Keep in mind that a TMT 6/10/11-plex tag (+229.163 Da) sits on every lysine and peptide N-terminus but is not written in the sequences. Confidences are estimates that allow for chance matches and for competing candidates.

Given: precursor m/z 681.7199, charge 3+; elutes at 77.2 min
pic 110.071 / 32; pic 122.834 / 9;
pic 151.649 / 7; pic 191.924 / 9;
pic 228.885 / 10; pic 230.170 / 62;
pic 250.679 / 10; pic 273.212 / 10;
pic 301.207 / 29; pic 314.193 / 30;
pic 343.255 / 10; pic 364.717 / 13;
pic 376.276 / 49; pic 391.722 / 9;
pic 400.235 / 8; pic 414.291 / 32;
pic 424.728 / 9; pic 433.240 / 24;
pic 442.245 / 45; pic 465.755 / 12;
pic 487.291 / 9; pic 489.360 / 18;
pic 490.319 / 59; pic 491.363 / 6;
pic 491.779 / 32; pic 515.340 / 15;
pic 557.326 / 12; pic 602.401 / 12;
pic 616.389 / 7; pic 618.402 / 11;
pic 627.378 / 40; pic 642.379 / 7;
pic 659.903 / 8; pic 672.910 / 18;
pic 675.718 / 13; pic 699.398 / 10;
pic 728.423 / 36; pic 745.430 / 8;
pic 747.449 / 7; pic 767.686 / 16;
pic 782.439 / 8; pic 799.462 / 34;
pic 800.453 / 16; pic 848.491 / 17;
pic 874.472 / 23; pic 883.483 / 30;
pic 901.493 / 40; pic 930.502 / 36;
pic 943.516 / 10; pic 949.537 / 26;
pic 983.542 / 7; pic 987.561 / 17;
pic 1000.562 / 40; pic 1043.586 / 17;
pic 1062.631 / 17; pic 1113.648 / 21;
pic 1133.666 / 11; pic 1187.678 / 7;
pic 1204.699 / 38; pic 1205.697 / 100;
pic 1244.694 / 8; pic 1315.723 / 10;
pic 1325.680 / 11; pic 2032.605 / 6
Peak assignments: 110.071 -> imm. H, 230.170 -> whole tag, 314.193 -> y3++, 343.255 -> b1+, 364.717 -> y4++, 376.276 -> y1+, 391.722 -> y5-NH3++, 400.235 -> y5++, 465.755 -> y6++, 490.319 -> y2+, 627.378 -> y3+, 642.379 -> b4+, 675.718 -> precursor-H2O+++, 699.398 -> b5+, 728.423 -> y4+, 782.439 -> b6-H2O+, 799.462 -> y5+, 800.453 -> b6+, 883.483 -> b7-H2O+, 901.493 -> b7+, 930.502 -> y6+, 983.542 -> b8-NH3+, 1000.562 -> b8+, 1043.586 -> y7+, 1113.648 -> b9+, 1244.694 -> b10+, 1315.723 -> b11+
Sequences that fit:
  INANGTTVIMATHNK	0.98
Formula: C82[13C]8H153N23[15N]2O26S | Error: +1.5 ppm | Explained intensity: 50% | Bond coverage: 12 of 14 | Organism: Lacticaseibacillus rhamnosus | Precursor neutral mass: 2042.138 Da
Likely co-fragmented peptide: ALTTEEIK, 2+, precursor 681.92. Ions: 414.291 -> b2+, 489.360 -> y2+, 515.340 -> b3+, 616.389 -> b4+, 618.402 -> y3+, 745.430 -> b5+, 747.449 -> y4+, 848.491 -> y5+, 874.472 -> b6+, 949.537 -> y6+, 987.561 -> b7+, 1062.631 -> y7+

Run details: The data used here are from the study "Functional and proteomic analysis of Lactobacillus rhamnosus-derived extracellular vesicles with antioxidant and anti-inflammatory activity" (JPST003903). The biological source of the sample is Lacticaseibacillus rhamnosus. Vesicles lysed in 8 M urea, reduced with DTT, alkylated with iodoacetamide, trypsin digested, C18 desalted, TMT 6-plex labelled and pooled; nano-LC on PepMap C18 50 cm, 180 min gradient, Orbitrap Exploris 480. Sample conditions: strain: BS-Pro-8 (KCTC 15876BP); material: bacterial vesicles (extracellular vesicles and cell-derived vesicles, pooled); method: TMT 6-plex, nano-LC C18, Orbitrap Exploris 480; tmt channels: extracellular vesicles and cell-derived vesicles. Enzyme: trypsin. Dissociation method: HCD.